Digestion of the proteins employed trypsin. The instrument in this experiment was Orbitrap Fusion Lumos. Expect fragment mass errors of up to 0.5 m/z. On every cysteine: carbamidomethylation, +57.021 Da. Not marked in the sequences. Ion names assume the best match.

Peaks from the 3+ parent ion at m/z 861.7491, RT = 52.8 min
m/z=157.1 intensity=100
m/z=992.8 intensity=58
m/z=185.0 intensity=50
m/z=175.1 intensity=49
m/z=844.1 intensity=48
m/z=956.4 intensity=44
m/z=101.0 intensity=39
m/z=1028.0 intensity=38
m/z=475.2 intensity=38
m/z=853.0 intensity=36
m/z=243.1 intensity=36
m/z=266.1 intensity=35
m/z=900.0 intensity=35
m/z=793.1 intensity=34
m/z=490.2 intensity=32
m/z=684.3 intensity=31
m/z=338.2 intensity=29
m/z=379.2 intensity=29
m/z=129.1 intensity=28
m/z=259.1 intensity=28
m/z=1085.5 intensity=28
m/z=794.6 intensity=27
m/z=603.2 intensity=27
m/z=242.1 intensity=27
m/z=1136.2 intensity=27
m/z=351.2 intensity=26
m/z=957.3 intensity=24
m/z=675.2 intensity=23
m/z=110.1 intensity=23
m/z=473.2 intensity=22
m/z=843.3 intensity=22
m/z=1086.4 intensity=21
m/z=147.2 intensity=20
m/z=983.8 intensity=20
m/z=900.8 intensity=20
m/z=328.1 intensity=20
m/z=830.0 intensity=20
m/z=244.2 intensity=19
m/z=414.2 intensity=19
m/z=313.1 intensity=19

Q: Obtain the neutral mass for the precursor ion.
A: The neutral mass is 2582.225 Da, from (m/z − 1.00728) × 3.

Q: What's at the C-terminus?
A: Residue: arginine (R).

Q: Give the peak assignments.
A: 175.1 = y1, 475.2 = y3, 675.2 = y5, 956.4 = y8, 793.1 = y14²⁺, 843.3 = y15²⁺, 900.0 = y16²⁺, 992.8 = y18²⁺, 1028.0 = y19²⁺, 1085.5 = y20²⁺, 1136.2 = y21²⁺, 185.0 = b2, 313.1 = b3, 414.2 = b4, 157.1 = a2 or y1-H2O, 338.2 = y2 or y5²⁺, 110.1 = imm H, 957.3 = y8 isotope

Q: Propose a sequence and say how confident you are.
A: ALQTDAGQLTGGHYDVSGHTVHYR
Estimated confidence: 0.99

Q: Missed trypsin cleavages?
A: None present.

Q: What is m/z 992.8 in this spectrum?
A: m/z 992.8 represents y18²⁺, namely the last 18 residues (GQLTGGHYDVSGHTVHYR), charge 2+.